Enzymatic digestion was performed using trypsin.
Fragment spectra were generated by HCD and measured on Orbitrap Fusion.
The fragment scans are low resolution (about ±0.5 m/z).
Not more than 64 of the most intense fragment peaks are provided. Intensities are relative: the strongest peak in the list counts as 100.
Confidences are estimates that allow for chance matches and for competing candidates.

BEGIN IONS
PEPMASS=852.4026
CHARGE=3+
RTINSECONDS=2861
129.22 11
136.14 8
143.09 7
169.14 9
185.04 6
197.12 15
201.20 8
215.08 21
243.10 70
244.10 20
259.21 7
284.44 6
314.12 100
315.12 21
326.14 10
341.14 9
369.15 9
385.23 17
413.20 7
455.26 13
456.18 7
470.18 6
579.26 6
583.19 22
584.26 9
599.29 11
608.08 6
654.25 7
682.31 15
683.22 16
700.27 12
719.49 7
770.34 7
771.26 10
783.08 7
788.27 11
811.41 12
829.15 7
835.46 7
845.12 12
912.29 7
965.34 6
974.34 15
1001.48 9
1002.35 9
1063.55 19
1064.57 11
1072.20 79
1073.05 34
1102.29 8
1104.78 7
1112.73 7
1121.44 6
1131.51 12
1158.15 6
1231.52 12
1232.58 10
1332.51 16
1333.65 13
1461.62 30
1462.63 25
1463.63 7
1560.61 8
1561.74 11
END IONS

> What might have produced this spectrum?
IEAVPVEEQVETTETEATEEHGK (99%)

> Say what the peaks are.
mz,ion
341.14,y3 +HGK
470.18,y4 +E
599.29,y5 +E
700.27,y6 +T
771.26,y7 +A
1001.48,y9 +TE
1231.52,y11 +TE
1332.51,y12 +T
1461.62,y13 +E
1560.61,y14 +V
845.12,y15++ +Q
974.34,y17++ +EE
1072.20,y19++ +PV
1121.44,y20++ +V
243.10,b2 +IE
314.12,b3 +A
413.20,b4 +V
682.31,y6-H2O
683.22,y6-NH3
215.08,a2
385.23,a4
1232.58,y11 isotope
1333.65,y12 isotope
1462.63,y13 isotope

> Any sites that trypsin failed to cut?
None present.

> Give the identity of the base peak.
m/z 314.12 is identified as b3, representing the first 3 residues (IEA), charge 1+.

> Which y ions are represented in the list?
y3, y4, y5, y6, y7, y9, y11, y12, y13, y14, y15, y17, y19 and y20.

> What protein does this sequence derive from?
Intracellular hyaluronan-binding protein 4.S (habp4.S, Q6NRY1), residues 225 to 247; it is shared, with other genes numbering 1.